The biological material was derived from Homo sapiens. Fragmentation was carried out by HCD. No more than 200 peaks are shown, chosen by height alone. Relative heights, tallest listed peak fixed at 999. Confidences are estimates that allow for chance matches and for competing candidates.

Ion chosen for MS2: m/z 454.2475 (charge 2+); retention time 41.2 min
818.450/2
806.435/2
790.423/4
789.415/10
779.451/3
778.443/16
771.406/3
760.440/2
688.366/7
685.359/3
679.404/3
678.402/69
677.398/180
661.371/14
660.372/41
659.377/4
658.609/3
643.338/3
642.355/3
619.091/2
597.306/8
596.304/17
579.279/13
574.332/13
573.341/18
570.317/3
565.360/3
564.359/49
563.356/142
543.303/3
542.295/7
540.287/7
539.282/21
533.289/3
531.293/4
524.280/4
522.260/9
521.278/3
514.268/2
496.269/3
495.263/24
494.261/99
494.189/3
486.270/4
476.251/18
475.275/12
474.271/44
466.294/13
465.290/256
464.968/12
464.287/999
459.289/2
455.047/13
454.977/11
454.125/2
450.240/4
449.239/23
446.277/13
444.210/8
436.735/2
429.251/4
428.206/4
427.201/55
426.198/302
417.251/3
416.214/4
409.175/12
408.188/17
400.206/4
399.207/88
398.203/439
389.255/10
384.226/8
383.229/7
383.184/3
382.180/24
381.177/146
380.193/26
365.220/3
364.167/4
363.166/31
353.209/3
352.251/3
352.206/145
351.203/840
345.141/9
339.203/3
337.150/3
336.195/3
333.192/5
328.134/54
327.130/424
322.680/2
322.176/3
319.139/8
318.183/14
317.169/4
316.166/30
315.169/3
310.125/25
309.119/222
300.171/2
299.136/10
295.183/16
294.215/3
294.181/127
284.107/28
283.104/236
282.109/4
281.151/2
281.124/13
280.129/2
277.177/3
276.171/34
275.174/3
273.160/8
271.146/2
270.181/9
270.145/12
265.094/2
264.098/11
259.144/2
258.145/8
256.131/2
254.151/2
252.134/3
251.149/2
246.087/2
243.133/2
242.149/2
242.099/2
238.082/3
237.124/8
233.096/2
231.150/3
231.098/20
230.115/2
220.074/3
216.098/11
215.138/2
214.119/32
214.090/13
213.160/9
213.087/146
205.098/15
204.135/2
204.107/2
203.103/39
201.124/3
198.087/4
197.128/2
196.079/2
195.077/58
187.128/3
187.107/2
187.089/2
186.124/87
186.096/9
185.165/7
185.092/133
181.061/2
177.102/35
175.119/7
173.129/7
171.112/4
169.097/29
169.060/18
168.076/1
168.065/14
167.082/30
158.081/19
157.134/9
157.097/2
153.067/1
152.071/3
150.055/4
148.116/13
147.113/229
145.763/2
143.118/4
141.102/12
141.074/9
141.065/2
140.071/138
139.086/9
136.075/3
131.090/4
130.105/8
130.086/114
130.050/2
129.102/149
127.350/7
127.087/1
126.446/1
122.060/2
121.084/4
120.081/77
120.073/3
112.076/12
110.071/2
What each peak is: 147.113 is y1, 294.181 is y2, 351.203 is y3, 464.287 is y4, 563.356 is y5, 677.398 is y6, 339.203 is y6++, 778.443 is y7, 231.098 is b2, 345.141 is b3, 444.210 is b4, 129.102 is y1-H2O, 130.086 is y1-NH3, 276.171 is y2-H2O, 333.192 is y3-H2O, 446.277 is y4-H2O, 660.372 is y6-NH3, 760.440 is y7-H2O, 213.087 is b2-H2O, 327.130 is b3-H2O, 426.198 is b4-H2O, 539.282 is b5-H2O, 596.304 is b6-H2O, 203.103 is a2, 416.214 is a4, 143.118 is internal LG-CO, 171.112 is internal LG, 177.102 is internal GF-CO, 185.165 is internal VL-CO, 186.124 is internal NV-CO, 198.087 is internal TN-H2O, 205.098 is internal GF, 213.160 is internal VL, 214.119 is internal NV, 216.098 is internal TN, 270.181 is internal VLG, 315.169 is internal TNV, 318.183 is internal LGF, 384.226 is internal NVLG, 417.251 is internal VLGF, 120.081 is imm F, 121.084 is imm F M+1, 130.105 is y1-H2O M+1, 131.090 is y1-NH3 M+1, 148.116 is y1 M+1, 187.128 is internal NV-CO M+1, 204.107 is a2 M+1, 214.090 is b2-H2O M+1, 277.177 is y2-H2O M+1, 295.183 is y2 M+1, 328.134 is b3-H2O M+1, 352.206 is y3 M+1, 353.209 is y3 M+2, 427.201 is b4-H2O M+1, 428.206 is b4-H2O M+2, 465.290 is y4 M+1, 466.294 is y4 M+2, 540.287 is b5-H2O M+1, 564.359 is y5 M+1, 565.360 is y5 M+2, 597.306 is b6-H2O M+1, 661.371 is y6-NH3 M+1, 678.402 is y6 M+1, 679.404 is y6 M+2, 779.451 is y7 M+1
Plausible peptides:
- ETNVLGFK: 0.99
Chemical formula: C41H66N10O13
Precursor mass error: -0.7 ppm
Bond coverage: 7 of 7
Neutral mass: 906.480 Da